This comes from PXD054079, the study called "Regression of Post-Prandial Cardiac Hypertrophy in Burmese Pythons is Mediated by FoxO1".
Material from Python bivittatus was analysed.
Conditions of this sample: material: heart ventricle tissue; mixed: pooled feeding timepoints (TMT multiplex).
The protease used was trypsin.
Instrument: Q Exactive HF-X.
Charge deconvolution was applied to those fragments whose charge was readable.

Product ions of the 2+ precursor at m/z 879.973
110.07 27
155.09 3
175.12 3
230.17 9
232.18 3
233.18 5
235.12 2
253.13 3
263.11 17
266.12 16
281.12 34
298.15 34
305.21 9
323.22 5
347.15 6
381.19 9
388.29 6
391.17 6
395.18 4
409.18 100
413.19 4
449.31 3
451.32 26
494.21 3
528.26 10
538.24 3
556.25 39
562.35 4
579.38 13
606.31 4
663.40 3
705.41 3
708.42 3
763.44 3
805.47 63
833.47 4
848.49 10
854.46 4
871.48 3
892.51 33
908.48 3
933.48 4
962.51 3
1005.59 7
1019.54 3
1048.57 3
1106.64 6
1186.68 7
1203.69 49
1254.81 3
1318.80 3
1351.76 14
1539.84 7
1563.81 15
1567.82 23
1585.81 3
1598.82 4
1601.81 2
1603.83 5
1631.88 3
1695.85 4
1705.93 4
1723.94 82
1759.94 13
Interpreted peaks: 451.32 -> y1 +K[TMTpro]; 579.38 -> y2 +Q; 708.42 -> y3 +E; 805.47 -> y4 +P; 892.51 -> y5 +S; 1005.59 -> y6 +L; 1106.64 -> y7 +T; 1203.69 -> y8 +P; 281.12 -> b2 +[Acetyl]-TH; 409.18 -> b3 +Q; 556.25 -> b4 +F; 562.35 -> y2-NH3; 263.11 -> b2-H2O; 391.17 -> b3-H2O; 538.24 -> b4-H2O; 253.13 -> a2; 381.19 -> a3; 528.26 -> a4; 266.12 -> internal HQ; 413.19 -> internal HQF; 110.07 -> H immonium; 305.21 -> tag ion
ID: [Acetyl]-THQFPTLSPEQK[TMTpro] [99%]
Calculated mass: 1757.9273 Da
Explained intensity: 60%
Protein: Fructose-bisphosphate aldolase (ALDOB, A0A9F3VZ23)
Observed mass: 1757.931 Da
Order not shown by the fragments: T1-H2